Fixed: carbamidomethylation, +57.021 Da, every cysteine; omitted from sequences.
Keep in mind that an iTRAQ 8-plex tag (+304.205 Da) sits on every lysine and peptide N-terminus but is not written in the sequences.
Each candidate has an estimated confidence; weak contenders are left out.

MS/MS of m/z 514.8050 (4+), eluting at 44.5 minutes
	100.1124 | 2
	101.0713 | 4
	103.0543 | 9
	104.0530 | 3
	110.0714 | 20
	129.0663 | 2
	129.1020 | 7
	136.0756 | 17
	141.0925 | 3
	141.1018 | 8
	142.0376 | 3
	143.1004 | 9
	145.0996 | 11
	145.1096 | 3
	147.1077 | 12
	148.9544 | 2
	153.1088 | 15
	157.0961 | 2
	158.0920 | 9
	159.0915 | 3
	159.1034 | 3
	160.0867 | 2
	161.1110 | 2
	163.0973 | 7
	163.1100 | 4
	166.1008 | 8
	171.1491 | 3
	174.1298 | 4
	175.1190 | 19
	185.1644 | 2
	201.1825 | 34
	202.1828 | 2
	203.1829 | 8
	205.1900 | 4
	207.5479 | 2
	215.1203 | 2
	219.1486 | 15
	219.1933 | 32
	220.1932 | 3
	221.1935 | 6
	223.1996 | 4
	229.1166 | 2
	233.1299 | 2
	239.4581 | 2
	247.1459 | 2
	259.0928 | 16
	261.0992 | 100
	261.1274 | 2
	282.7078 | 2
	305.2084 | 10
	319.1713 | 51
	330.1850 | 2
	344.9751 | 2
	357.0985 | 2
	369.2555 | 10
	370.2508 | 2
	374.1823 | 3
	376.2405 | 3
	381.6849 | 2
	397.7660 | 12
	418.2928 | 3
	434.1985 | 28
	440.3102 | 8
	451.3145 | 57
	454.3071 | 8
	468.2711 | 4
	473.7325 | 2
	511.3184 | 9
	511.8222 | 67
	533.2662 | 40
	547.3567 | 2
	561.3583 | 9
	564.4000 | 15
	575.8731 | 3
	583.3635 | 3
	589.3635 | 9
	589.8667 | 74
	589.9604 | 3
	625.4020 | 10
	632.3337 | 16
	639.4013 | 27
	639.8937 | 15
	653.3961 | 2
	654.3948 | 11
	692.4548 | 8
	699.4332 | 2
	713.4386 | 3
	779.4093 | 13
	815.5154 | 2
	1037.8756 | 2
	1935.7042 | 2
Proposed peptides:
#1 KGIDVGVFVVDGSR (prob. 99%)
PTMs: only the fixed ones | Formula: C78[13C]14H154N24[15N]2O26 | Monoisotopic mass: 2055.1938 Da | Mass error: -1.4 ppm | Intensity explained: 40% | Bond coverage: 12 of 13 | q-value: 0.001 | Protein: Chaperone DnaJ C-terminal domain-containing protein (PCOR1329_LOCUS61625, A0ABN9VZK7) | Neutral mass: 2055.191 Da | Stretches of unproven order: G12-S13
Fragment ions:
158.0920 y_1-NH3
160.0867 y_3²⁺
175.1190 y_1
305.2084 tag ion
319.1713 y_3
369.2555 b_1²⁺
381.6849 y_7-NH3²⁺
397.7660 b_2²⁺
434.1985 y_4
454.3071 b_3²⁺
511.8222 b_4²⁺
533.2662 y_5
561.3583 b_5²⁺
589.8667 b_6²⁺
632.3337 y_6
639.4013 b_7²⁺
779.4093 y_7

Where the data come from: Source species: Prorocentrum donghaiense. The study asks how temperature changes the proteome of the marine dinoflagellate Prorocentrum donghaiense. Cultures were acclimated semi-continuously at 19, 22, 25 and 28 °C, and two biological replicates per temperature were combined in one iTRAQ 8-plex set that was fractionated before LC-MS/MS. Recorded for this sample: material: cells; medium: K medium in filtered seawater (30 psu); itraq mix: 19, 22, 25 and 28 °C, two biological replicates each. The peptides result from digestion with trypsin. Mass spectrometer Q Exactive, fragmentation HCD.